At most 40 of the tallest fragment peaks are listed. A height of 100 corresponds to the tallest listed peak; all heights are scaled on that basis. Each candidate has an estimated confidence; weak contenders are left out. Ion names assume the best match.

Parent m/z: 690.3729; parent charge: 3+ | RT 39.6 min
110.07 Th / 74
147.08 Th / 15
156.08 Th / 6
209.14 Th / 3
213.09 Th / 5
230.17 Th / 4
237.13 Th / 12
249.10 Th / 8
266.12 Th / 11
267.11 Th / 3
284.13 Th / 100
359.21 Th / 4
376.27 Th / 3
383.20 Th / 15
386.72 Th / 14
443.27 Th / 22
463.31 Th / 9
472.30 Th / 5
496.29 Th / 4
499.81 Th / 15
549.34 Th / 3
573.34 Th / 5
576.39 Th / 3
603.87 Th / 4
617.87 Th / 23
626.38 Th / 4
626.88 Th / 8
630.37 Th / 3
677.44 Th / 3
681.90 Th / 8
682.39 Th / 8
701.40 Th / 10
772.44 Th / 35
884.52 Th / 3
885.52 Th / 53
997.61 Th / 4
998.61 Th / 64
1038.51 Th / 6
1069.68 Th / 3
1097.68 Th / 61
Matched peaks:
y1	376.27
y2	463.31
y3	576.39
y4	677.44
b7	1038.51
cleaved tag	230.17
First choice: [TMT6plex]-LQTMGYDPDAATLSK[TMT6plex] [very likely]
Modifications: a TMT 6/10/11-plex tag on the N-terminus and a TMT 6/10/11-plex tag on K15
Theoretical neutral mass: 2068.0916 Da
Explained intensity: 5%
Bond coverage: 5 of 14
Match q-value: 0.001
Observed mass: 2068.097 Da

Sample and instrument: The sample was obtained from Oceanidesulfovibrio marinus. The sample: run type: fraction series; strain: CS1; material: cells. Protein cleavage by trypsin. Mass spectrometer: Q Exactive Plus. Fragmentation method: HCD.